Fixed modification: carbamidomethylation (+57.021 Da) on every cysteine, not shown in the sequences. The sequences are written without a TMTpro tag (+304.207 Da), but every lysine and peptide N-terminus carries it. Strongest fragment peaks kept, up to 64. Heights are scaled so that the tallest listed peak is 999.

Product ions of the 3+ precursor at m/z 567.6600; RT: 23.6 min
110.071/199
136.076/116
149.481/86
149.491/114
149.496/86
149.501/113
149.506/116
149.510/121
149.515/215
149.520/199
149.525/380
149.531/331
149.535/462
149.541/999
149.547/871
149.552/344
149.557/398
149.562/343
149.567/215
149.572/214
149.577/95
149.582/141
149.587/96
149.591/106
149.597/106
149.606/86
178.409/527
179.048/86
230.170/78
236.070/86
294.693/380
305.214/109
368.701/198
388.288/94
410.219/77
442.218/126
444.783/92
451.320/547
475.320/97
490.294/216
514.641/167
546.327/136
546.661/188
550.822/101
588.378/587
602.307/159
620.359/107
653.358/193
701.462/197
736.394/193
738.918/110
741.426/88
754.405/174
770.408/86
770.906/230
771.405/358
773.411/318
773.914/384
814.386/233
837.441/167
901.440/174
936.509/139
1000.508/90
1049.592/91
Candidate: NAYTM[+15.9949]VLHK
Confidence: 99%
Modified residues: oxidation on M5
Monoisotopic mass: 1699.9577 Da
Share of listed intensity explained: 28%
Protein match: Cullin-3 (CUL3, Q13618)
Residues: 60-68
Taxon: Homo sapiens
Order taken from the database: N1-A2
Interpreted peaks: 588.378 [y2+] | 451.320 [y1+] | 294.693 [y2++] | 490.294 [b2+] | 110.071 [imm. H] | 701.462 [y3+] | 736.394 [b4-H2O+] | 653.358 [b3+] | 546.661 [parent-CH4SO+++ 13C] | 754.405 [b4+] | 901.440 [b5+] | 837.441 [b5-CH4SO+] | 936.509 [b6-CH4SO+] | 546.327 [parent-CH4SO+++] | 136.076 [imm. Y] | 305.214 [intact tag] | 1049.592 [b7-CH4SO+] | 1000.508 [b6+]

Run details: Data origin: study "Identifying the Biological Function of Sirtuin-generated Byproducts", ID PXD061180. The sample comes from Homo sapiens. Conditions of this sample: strain: HCT116; material: cell lysate; extract: soluble fraction after 48-58 °C heat gradient; multiplexed treatments: water control, O-acetyl-ADP-ribose, ADP-ribose, nicotinamide, NAD, AMP (1 mM each). Proteolytic enzyme: trypsin. Note that the data were acquired on Orbitrap Fusion Lumos with HCD fragmentation.